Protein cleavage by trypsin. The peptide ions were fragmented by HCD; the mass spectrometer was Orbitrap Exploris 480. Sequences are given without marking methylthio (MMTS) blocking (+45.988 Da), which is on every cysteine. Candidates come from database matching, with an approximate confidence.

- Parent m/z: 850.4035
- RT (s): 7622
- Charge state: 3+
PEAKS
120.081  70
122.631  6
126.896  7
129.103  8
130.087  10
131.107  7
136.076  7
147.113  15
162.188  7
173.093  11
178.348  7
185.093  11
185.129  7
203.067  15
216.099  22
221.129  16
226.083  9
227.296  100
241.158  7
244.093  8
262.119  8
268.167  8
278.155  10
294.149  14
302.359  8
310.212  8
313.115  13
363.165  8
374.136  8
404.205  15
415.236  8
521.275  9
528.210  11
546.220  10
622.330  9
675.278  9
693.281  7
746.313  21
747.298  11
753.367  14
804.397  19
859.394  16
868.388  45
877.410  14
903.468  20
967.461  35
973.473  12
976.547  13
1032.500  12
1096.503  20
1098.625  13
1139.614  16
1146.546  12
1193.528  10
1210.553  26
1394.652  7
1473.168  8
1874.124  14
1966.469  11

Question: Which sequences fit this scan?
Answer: DSQNTFALLTTFNEVDMTNLM(+15.99)K
ID confidence: near certain, 99%
Could also be: n/a

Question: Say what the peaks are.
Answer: 147.113 = y1, 294.149 = y2, 521.275 = y4, 622.330 = y5, 753.367 = y6, 868.388 = y7, 967.461 = y8, 1096.503 = y9, 1210.553 = y10, 203.067 = b2, 546.220 = b5, 693.281 = b6, 877.410 = b8, 129.103 = y1-18, 130.087 = y1-17, 804.397 = y7-64, 903.468 = y8-64, 1146.546 = y10-64, 1193.528 = y10-17, 313.115 = b3-18, 528.210 = b5-18, 675.278 = b6-18, 746.313 = b7-18, 747.298 = b7-17, 859.394 = b8-18, 973.473 = b9-17, 185.129 = int(AL), 216.099 = int(SQ), 226.083 = int(NE-18), 244.093 = int(NE), 262.119 = int(FN), 363.165 = int(NTF), 120.081 = imm(F)